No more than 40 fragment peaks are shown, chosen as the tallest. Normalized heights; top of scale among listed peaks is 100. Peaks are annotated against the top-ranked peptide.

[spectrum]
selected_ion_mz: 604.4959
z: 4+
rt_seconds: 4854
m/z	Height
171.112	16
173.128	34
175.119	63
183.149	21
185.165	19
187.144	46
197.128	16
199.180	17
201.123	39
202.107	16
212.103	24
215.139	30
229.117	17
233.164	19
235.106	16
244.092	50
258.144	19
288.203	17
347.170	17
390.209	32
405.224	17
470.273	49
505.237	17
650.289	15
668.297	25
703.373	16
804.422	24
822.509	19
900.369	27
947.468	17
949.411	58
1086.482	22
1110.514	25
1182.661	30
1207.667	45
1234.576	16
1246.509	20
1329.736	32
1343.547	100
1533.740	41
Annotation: y1 +R 175.119, y4 +ASG 390.209, y5 +D 505.237, y6 +Y 668.297, y9 +GSH 949.411, y10 +H 1086.482, y11 +C(+57.02) 1246.509, y12 +P 1343.547, b3 +AGD 244.092, y6-H2O 650.289, internal-PGG 212.103
Proposed sequence: AGDFPGGYFC(+57.02)PC(+57.02)HGSHYDASGR
How sure: 90%
Modifications: carbamidomethylation on C10 and carbamidomethylation on C12 | Chemical formula: C104H139N31O33S2 | Theoretical neutral mass: 2413.9593 Da | Cleavages seen: 9 of 21 | Source protein: Cytochrome b-c1 complex subunit Rieske, mitochondrial (G4VNI0) | Observed mass: 2413.954 Da | Residues whose order the peaks leave open: A1-D3, F4-C10, G14-H16, A19-G21

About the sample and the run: The sample originates from Schistosoma mansoni. Recorded for this sample: material: male head; time: adult, 45 days after mouse infection; sex: male. enzyme=trypsin.